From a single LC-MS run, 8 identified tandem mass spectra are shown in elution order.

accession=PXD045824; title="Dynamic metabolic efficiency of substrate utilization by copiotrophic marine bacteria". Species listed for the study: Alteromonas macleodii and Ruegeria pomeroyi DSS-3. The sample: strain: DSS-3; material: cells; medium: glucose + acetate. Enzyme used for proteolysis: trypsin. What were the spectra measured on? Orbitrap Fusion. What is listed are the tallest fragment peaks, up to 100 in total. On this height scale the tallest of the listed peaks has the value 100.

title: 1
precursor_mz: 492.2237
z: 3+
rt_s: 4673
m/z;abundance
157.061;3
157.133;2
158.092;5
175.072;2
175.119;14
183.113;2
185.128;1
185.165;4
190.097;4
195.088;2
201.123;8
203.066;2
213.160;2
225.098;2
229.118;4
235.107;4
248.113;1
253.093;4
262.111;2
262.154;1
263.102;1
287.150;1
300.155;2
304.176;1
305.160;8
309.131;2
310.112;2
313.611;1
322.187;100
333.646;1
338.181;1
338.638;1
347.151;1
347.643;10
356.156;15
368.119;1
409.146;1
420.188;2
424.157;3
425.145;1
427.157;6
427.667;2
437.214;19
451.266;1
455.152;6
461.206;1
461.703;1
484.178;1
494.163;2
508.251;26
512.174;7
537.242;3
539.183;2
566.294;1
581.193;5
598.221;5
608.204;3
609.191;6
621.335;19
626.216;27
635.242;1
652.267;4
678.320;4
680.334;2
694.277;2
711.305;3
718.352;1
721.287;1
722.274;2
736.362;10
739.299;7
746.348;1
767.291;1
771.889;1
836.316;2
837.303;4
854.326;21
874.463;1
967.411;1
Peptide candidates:
1. SDDHGNIDLADFR | 99%
Chemical formula: C61H91N19O24
Taxon: Ruegeria pomeroyi
Measured neutral mass: 1473.649 Da
Stretches of unproven order: S1-D2, D3-H4
Fragment ions:
* 157.133 = internal LA-CO
* 158.092 = y1-NH3
* 175.072 = a2
* 175.119 = y1
* 185.128 = internal LA
* 195.088 = internal HG
* 201.123 = internal ID-CO
* 203.066 = b2
* 225.098 = internal DH-CO
* 229.118 = internal ID
* 235.107 = internal DF-CO
* 253.093 = internal DH
* 263.102 = internal DF
* 300.155 = internal DLA
* 304.176 = y2-H2O
* 305.160 = y2-NH3
* 309.131 = internal HGN
* 310.112 = internal DHG
* 313.611 = b6++
* 322.187 = y2
* 368.119 = internal DDH
* 420.188 = y3-NH3
* 424.157 = internal DHGN
* 427.157 = a4
* 427.667 = b8++
* 437.214 = y3
* 455.152 = b4
* 484.178 = a5
* 494.163 = b5-H2O
* 508.251 = y4
* 512.174 = b5
* 598.221 = a6
* 608.204 = b6-H2O
* 609.191 = b6-NH3
* 621.335 = y5
* 626.216 = b6
* 711.305 = a7
* 718.352 = y6-H2O
* 721.287 = b7-H2O
* 722.274 = b7-NH3
* 736.362 = y6
* 739.299 = b7
* 836.316 = b8-H2O
* 837.303 = b8-NH3
* 854.326 = b8
* 967.411 = b9

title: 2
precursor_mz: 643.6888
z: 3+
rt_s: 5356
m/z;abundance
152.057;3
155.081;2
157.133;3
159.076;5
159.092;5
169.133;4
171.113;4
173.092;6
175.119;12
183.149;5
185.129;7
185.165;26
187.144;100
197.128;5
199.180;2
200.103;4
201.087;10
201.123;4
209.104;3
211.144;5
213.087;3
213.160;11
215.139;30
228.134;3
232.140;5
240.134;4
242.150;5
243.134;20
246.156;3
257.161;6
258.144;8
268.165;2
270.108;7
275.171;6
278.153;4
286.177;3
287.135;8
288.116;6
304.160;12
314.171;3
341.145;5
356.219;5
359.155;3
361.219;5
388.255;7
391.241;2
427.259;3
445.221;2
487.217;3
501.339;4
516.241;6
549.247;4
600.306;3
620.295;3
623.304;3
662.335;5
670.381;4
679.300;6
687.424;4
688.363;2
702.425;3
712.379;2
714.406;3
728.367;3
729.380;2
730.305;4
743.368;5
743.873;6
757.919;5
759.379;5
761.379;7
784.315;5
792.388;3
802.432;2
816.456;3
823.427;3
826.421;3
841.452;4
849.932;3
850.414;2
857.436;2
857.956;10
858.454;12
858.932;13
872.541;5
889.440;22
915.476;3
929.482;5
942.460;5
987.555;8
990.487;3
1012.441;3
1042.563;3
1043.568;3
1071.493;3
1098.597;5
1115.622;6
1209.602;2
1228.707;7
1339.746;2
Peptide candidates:
1. TIAESAQLQDGKWLLQK | 99%
Chemical formula: C86H141N23O27
Taxon: Ruegeria pomeroyi
Measured neutral mass: 1928.045 Da
Stretches of unproven order: T1-I2, A6-Q7, G11-K12, Q16-K17
Fragment ions:
* 159.092 = imm(W)
* 187.144 = a2
* 197.128 = b2-H2O
* 215.139 = b2
* 257.161 = y2-H2O
* 258.144 = y2-NH3
* 268.165 = b3-H2O
* 270.108 = internal AES-H2O
* 275.171 = y2
* 286.177 = b3
* 287.135 = internal SAQ
* 288.116 = internal AES
* 314.171 = internal IAE
* 359.155 = internal AESA
* 388.255 = y3
* 501.339 = y4
* 687.424 = y5
* 714.406 = y12++
* 757.919 = y13++
* 857.956 = y15++
* 858.454 = y15++ 13C
* 872.541 = y7
* 987.555 = y8
* 1098.597 = y9-NH3
* 1115.622 = y9
* 1228.707 = y10
* 1339.746 = y11-NH3

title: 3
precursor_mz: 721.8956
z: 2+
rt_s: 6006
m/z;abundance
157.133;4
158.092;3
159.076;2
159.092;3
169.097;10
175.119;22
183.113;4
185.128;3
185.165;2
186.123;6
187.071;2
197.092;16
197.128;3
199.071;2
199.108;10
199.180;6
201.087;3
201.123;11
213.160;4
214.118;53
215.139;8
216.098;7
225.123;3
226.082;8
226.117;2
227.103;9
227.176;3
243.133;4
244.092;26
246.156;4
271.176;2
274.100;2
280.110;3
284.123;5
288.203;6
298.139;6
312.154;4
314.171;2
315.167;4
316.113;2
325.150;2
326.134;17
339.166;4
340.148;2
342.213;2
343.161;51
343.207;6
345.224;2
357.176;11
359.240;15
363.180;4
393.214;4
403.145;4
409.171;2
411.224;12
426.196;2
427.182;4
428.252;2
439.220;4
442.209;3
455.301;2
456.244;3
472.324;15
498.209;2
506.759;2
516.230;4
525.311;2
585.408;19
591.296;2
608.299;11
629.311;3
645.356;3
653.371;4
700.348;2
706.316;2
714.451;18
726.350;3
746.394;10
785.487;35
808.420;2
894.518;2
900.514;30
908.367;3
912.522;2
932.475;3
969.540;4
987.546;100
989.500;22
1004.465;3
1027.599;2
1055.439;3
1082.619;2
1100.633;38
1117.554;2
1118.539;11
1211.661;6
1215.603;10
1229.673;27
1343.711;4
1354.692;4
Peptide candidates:
1. VNELSDAEILAIR | 99%
Chemical formula: C62H107N17O22
Taxon: Ruegeria pomeroyi
Measured neutral mass: 1441.777 Da
Stretches of unproven order: none
Fragment ions:
* 157.133 = internal LA-CO
* 158.092 = y1-NH3
* 159.076 = internal DA-CO
* 175.119 = y1
* 183.113 = internal LS-H2O
* 185.128 = internal LA
* 186.123 = a2
* 187.071 = internal DA
* 197.092 = b2-NH3
* 199.180 = internal IL-CO
* 201.087 = internal AE
* 201.123 = internal LS
* 214.118 = b2
* 215.139 = internal EL-CO
* 216.098 = internal NE-CO
* 225.123 = internal EL-H2O
* 226.082 = internal NE-H2O
* 227.176 = internal IL
* 243.133 = internal EL
* 244.092 = internal NE
* 271.176 = y2-NH3
* 288.203 = y2
* 314.171 = internal AEI
* 315.167 = a3
* 316.113 = internal DAE
* 325.150 = b3-H2O
* 326.134 = b3-NH3
* 339.166 = internal NEL-H2O
* 342.213 = y3-NH3
* 343.161 = b3
* 357.176 = internal NEL
* 359.240 = y3
* 403.145 = internal SDAE
* 428.252 = a4
* 439.220 = b4-NH3
* 455.301 = y4-NH3
* 456.244 = b4
* 472.324 = y4
* 585.408 = y5
* 714.451 = y6
* 785.487 = y7
* 900.514 = y8
* 969.540 = y9-H2O
* 987.546 = y9
* 1082.619 = y10-H2O
* 1100.633 = y10
* 1211.661 = y11-H2O
* 1229.673 = y11
* 1343.711 = y12

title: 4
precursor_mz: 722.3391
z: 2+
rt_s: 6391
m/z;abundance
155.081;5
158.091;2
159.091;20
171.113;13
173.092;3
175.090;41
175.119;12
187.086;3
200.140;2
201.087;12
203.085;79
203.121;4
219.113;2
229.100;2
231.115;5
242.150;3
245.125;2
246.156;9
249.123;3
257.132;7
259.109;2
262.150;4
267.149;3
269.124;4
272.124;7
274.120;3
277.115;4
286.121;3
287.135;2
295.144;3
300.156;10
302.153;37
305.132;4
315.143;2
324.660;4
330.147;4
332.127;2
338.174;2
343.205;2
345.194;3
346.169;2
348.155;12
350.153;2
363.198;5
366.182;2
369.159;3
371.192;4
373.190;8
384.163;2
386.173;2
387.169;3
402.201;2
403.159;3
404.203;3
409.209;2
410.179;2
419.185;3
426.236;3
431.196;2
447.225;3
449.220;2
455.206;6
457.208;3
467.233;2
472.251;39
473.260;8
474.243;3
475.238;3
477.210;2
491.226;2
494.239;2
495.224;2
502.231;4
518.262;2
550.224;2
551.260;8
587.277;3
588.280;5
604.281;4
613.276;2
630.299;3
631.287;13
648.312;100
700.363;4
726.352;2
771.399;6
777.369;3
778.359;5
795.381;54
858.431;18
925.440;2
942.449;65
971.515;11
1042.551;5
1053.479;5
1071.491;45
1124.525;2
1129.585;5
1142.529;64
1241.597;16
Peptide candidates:
1. AMVAEFFPGMTSR | 99%
Chemical formula: C64H98N16O18S2
Taxon: Ruegeria pomeroyi
Measured neutral mass: 1442.664 Da
Stretches of unproven order: A1-M2
Fragment ions:
* 155.081 = internal PG
* 158.091 = y1-NH3
* 171.113 = internal VA
* 173.092 = internal AE-CO
* 175.090 = a2
* 175.119 = y1
* 201.087 = internal AE
* 203.085 = b2
* 203.121 = internal MV-CO
* 231.115 = internal MV
* 245.125 = y2-NH3
* 262.150 = y2
* 267.149 = internal FF-CO
* 286.121 = internal PGM
* 295.144 = internal FF
* 300.156 = internal VAE
* 302.153 = b3
* 324.660 = y6++
* 330.147 = internal AEF-H2O
* 345.194 = a4
* 346.169 = y3-NH3
* 348.155 = internal AEF
* 363.198 = y3
* 373.190 = b4
* 387.169 = internal PGMT
* 431.196 = internal MVAE
* 447.225 = internal VAEF
* 449.220 = internal FFPG
* 477.210 = y4-NH3
* 494.239 = y4
* 495.224 = internal AEFF
* 502.231 = b5
* 551.260 = y5
* 630.299 = y6-H2O
* 631.287 = b6-H2O
* 648.312 = y6
* 777.369 = y7-H2O
* 778.359 = b7-H2O
* 795.381 = y7
* 942.449 = y8
* 1053.479 = y9-H2O
* 1071.491 = y9
* 1124.525 = y10-H2O
* 1142.529 = y10
* 1241.597 = y11

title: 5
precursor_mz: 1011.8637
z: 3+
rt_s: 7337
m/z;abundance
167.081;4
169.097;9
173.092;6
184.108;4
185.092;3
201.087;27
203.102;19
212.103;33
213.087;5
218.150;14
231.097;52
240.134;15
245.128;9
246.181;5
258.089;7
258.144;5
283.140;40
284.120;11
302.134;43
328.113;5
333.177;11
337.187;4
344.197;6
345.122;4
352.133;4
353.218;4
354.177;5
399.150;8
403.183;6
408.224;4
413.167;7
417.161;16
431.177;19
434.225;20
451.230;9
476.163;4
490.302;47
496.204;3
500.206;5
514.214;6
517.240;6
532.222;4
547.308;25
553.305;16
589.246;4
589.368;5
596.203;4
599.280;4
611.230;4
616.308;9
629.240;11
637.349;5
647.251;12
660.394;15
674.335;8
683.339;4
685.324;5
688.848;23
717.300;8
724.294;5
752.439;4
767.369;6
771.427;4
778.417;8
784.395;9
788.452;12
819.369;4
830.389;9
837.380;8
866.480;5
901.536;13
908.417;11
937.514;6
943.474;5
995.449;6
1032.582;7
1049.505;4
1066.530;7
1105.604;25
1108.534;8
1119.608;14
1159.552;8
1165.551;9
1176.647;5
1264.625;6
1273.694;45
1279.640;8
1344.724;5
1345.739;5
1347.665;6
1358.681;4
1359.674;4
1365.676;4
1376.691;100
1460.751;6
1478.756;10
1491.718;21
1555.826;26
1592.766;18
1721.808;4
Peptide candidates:
1. MGYEDKLASLGVTLPNAPAPAANYVPFVK | 99%
Chemical formula: C140H217N33O40S
Taxon: Ruegeria pomeroyi
Measured neutral mass: 3032.569 Da
Stretches of unproven order: M1-Y3, E4-D5, P15-N16, P20-A21, P26-F27, V28-K29
Fragment ions:
* 240.134 = internal APA
* 246.181 = y2
* 258.144 = internal SLG
* 283.140 = internal PNA
* 337.187 = internal APAP
* 344.197 = internal VPF
* 352.133 = b3
* 354.177 = internal NAPA
* 408.224 = internal PAPAA
* 451.230 = internal PNAPA
* 490.302 = y4
* 517.240 = internal PAANY
* 553.305 = y10++
* 589.368 = y5
* 596.203 = b5
* 616.308 = internal PAANYV
* 637.349 = y12++
* 674.335 = b13-H2O++
* 683.339 = b13++
* 724.294 = b6
* 752.439 = y6
* 778.417 = y15++
* 819.369 = b7-H2O
* 837.380 = b7
* 866.480 = y7
* 908.417 = b8
* 937.514 = y8
* 995.449 = b9
* 1105.604 = y10
* 1108.534 = b10
* 1165.551 = b11
* 1176.647 = y11
* 1264.625 = b12
* 1273.694 = y12
* 1344.724 = y13
* 1345.739 = y13 13C
* 1347.665 = b13-H2O
* 1365.676 = b13
* 1460.751 = b14-H2O
* 1478.756 = b14
* 1555.826 = y15
Looks chimeric with: TEAETDPC(cam)SMLQILTDAK (2+), giving y2 218.150, b2 231.097, b3 302.134, y3 333.177, b4 431.177, y4 434.225, b5 532.222, y5 547.308, b6 647.251, y6 660.394, y7 788.452, y8 901.536, y9 1032.582, y10 1119.608, y11 1279.640, y12 1376.691, y13 1491.718, y14 1592.766, y15 1721.808

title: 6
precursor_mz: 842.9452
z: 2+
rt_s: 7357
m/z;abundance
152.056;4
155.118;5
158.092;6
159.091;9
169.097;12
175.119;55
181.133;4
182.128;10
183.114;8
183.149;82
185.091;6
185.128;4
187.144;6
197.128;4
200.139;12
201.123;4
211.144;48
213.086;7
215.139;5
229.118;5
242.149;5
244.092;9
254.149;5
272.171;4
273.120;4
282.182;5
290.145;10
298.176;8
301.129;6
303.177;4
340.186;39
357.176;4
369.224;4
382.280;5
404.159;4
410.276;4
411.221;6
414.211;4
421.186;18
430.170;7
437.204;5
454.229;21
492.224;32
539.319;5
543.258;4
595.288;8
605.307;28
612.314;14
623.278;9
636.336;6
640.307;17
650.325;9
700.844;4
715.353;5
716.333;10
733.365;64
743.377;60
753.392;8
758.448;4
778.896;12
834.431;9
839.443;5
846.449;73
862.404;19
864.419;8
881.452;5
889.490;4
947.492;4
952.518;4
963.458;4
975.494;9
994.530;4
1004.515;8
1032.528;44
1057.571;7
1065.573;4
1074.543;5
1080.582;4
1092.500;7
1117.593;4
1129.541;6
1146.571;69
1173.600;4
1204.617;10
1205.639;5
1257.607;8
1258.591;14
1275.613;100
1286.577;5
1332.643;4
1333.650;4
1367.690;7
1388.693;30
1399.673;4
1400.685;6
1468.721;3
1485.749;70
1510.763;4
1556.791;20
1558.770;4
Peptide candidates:
1. KAPIENWIQLAMDR | 99%
Chemical formula: C75H121N21O21S
Taxon: Ruegeria pomeroyi
Measured neutral mass: 1683.876 Da
Stretches of unproven order: none
Fragment ions:
* 158.092 = y1-NH3
* 159.091 = imm(W)
* 169.097 = internal AP
* 175.119 = y1
* 182.128 = b2-H2O
* 183.114 = b2-NH3
* 183.149 = internal PI-CO
* 185.128 = internal LA
* 200.139 = b2
* 211.144 = internal PI
* 242.149 = internal IQ
* 244.092 = internal EN
* 273.120 = y2-NH3
* 282.182 = internal API
* 290.145 = y2
* 301.129 = internal NW
* 340.186 = internal PIE
* 357.176 = internal IEN
* 382.280 = a4
* 404.159 = y3-NH3
* 410.276 = b4
* 411.221 = b7-H2O++
* 414.211 = internal NWI
* 421.186 = y3
* 430.170 = internal ENW
* 454.229 = internal PIEN
* 492.224 = y4
* 539.319 = b5
* 543.258 = internal IENW
* 605.307 = y5
* 636.336 = b6-NH3
* 640.307 = internal PIENW
* 715.353 = y6-H2O
* 716.333 = y6-NH3
* 733.365 = y6
* 743.377 = y12++
* 753.392 = internal PIENWI
* 778.896 = y13++
* 834.431 = p-NH3++
* 839.443 = b7
* 846.449 = y7
* 952.518 = b8
* 1032.528 = y8
* 1080.582 = b9
* 1129.541 = y9-NH3
* 1146.571 = y9
* 1257.607 = y10-H2O
* 1258.591 = y10-NH3
* 1275.613 = y10
* 1388.693 = y11
* 1468.721 = y12-NH3
* 1485.749 = y12
* 1510.763 = b13
* 1556.791 = y13

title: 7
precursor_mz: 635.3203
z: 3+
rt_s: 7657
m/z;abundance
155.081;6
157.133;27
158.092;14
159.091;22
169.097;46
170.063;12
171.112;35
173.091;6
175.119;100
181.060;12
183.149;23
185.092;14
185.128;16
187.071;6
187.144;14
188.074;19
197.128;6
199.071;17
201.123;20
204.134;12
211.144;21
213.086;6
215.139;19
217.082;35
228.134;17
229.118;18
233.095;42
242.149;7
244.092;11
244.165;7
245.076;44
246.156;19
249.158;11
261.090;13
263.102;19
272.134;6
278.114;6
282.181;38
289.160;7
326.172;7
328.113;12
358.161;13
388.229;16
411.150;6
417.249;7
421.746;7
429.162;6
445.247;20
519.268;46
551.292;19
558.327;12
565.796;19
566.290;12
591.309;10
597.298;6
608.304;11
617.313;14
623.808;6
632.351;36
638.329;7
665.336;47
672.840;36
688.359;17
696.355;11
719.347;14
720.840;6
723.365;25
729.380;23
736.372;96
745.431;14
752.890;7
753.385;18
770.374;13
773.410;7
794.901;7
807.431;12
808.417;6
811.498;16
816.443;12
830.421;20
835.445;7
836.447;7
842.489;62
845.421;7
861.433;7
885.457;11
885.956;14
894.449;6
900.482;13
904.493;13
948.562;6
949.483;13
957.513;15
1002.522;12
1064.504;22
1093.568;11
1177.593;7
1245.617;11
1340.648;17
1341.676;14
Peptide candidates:
1. VQADGSELFDPLLGTWR | 90%
Chemical formula: C86H130N22O27
Taxon: Ruegeria pomeroyi
Measured neutral mass: 1902.939 Da
Stretches of unproven order: V1-Q2, A3-F9, G14-W16
Fragment ions:
* 158.092 = y1-NH3
* 159.091 = imm(W)
* 175.119 = y1
* 228.134 = b2
* 244.092 = internal ADG
* 326.172 = internal DPL
* 421.746 = y7++
* 519.268 = y4
* 632.351 = y5
* 665.336 = y11-NH3++
* 745.431 = y6
* 842.489 = y7
* 957.513 = y8

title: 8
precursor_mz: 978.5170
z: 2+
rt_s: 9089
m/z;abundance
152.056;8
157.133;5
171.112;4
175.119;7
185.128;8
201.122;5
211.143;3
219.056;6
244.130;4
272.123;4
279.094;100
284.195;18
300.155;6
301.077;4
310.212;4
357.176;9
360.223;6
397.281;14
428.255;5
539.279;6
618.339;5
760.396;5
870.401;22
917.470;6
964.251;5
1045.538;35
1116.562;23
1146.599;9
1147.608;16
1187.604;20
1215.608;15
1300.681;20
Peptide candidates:
1. ALGDVTVLAAGASAAAAGEAAAK | 90%
Chemical formula: C83H142N24O30
Taxon: Ruegeria pomeroyi
Measured neutral mass: 1955.019 Da
Stretches of unproven order: A1-L2, G3-D4, V5-V7, A10-A12, S13-E19, A20-K23
Fragment ions:
* 157.133 = a2
* 185.128 = b2
* 201.122 = y2-NH3
* 272.123 = internal GDV
* 284.195 = internal VLA
* 357.176 = b4
* 360.223 = y4
* 539.279 = b6-H2O
* 917.470 = y11
* 1116.562 = y14
* 1187.604 = y15
* 1300.681 = y16